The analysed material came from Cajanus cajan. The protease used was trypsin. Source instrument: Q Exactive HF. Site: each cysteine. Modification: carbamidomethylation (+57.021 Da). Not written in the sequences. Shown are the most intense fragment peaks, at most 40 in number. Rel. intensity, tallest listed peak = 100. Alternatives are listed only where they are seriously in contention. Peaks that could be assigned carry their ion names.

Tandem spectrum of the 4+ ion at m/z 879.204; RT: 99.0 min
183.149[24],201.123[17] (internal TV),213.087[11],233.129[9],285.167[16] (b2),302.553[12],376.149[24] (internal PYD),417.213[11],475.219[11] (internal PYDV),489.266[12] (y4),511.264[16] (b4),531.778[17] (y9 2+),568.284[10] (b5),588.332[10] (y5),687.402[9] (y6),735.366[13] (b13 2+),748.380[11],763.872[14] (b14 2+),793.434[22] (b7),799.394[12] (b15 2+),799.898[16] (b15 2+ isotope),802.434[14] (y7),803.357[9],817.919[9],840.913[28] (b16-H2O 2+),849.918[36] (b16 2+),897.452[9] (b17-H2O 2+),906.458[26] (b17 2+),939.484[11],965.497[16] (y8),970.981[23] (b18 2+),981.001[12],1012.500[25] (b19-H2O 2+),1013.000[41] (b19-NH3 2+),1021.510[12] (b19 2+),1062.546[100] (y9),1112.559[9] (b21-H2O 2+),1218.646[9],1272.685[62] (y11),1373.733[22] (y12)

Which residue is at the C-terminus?
Lysine (K).

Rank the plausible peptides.
  RQPEGPKPGFM[Oxidation]VEGATLETVTPIPYDVVNDLK - 0.98

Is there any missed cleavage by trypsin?
1, located after R1.

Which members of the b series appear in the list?
b2, b4, b5, b7, b13, b14, b15, b16, b17, b18 and b19.